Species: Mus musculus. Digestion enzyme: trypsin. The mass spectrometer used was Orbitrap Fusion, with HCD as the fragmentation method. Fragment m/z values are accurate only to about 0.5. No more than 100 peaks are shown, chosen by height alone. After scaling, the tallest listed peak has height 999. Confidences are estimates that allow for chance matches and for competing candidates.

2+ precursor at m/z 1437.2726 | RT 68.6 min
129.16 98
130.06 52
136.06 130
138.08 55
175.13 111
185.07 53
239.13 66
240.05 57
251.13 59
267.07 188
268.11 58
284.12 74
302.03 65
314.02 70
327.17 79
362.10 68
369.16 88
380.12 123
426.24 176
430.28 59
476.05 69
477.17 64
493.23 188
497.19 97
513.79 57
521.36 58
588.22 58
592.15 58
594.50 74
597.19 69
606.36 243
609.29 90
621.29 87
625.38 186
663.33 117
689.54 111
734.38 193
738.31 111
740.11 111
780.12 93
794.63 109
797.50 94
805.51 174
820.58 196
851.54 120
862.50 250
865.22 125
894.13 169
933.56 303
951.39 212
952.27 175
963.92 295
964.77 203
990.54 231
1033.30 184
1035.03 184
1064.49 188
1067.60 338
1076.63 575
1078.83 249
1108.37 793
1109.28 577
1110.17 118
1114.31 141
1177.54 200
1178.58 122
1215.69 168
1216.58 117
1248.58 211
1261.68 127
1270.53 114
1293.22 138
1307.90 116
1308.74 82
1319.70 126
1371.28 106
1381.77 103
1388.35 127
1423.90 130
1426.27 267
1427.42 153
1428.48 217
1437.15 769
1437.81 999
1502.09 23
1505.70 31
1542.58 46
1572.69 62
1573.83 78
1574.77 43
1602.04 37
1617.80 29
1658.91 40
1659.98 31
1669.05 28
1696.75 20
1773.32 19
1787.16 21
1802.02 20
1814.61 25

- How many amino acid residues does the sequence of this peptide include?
  31 residues.

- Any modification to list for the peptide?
  No.

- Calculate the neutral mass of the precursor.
  Applying (m/z − 1.00728) × 2 yields 2872.531 Da.

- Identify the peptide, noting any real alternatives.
  HELLLGAAGAGPGAGPQQATPGALLQAGPPR
Probability: 99%

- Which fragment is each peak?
  y1 = 175.13, y3 = 369.16, y4 = 426.24, y5 = 497.19, y6 = 625.38, y7 = 738.31, y8 = 851.54, y11 = 1076.63, y12 = 1177.54, y13 = 1248.58, y16 = 1602.04, y17 = 1658.91, y19(2+) = 894.13, y23(2+) = 1035.03, b2 = 267.07, b3 = 380.12, b4 = 493.23, b5 = 606.36, b6 = 663.33, b7 = 734.38, b8 = 805.51, b9 = 862.50, b10 = 933.56, b11 = 990.54, b14 = 1215.69, b19 = 1696.75, b3-18 = 362.10, b5-18 = 588.22, a2 = 239.13, prec-18(2+) = 1428.48, y12 M+1 = 1178.58, b14 M+1 = 1216.58, y17 M+1 = 1659.98